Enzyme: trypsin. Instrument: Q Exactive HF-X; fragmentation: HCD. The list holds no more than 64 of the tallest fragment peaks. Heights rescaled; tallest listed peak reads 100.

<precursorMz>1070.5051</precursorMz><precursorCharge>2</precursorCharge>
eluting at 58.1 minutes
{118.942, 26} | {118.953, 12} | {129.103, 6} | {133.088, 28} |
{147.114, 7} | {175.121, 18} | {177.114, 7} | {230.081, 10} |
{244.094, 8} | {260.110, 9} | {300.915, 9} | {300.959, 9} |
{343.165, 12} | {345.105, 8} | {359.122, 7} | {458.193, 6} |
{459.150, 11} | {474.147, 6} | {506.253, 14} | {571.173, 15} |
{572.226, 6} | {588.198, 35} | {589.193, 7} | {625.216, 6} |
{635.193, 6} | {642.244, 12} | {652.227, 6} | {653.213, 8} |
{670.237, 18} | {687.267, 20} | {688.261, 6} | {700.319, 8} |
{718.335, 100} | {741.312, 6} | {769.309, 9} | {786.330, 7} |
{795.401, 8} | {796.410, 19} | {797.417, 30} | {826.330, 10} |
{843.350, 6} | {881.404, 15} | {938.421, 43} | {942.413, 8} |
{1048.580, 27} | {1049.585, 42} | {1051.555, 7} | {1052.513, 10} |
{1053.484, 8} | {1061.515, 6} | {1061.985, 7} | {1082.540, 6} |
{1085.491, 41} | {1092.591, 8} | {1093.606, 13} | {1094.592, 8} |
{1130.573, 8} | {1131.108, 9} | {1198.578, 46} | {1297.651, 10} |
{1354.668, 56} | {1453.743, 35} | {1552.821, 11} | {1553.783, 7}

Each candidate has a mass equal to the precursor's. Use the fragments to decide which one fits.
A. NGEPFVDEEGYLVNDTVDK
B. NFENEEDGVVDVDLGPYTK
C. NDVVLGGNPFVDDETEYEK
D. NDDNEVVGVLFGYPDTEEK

Candidate D, NDDNEVVGVLFGYPDTEEK.

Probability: 99%
Matched peaks:
129.103 → y1-H2O
147.114 → y1
230.081 → b2
244.094 → internal NE
343.165 → internal NEV
345.105 → b3
359.122 → internal DNE
458.193 → internal DNEV
459.150 → b4
506.253 → y4
571.173 → b5-NH3
572.226 → internal PDTEE
588.198 → b5
670.237 → b6-NH3
687.267 → b6
700.319 → y6-H2O
718.335 → y6
769.309 → b7-NH3
786.330 → b7
826.330 → b8-NH3
843.350 → b8
881.404 → y7
938.421 → y8
942.413 → b9
1061.515 → prec-H2O++
1061.985 → prec-NH3++
1085.491 → y9
1198.578 → y10
1297.651 → y11
1354.668 → y12
1453.743 → y13
1552.821 → y14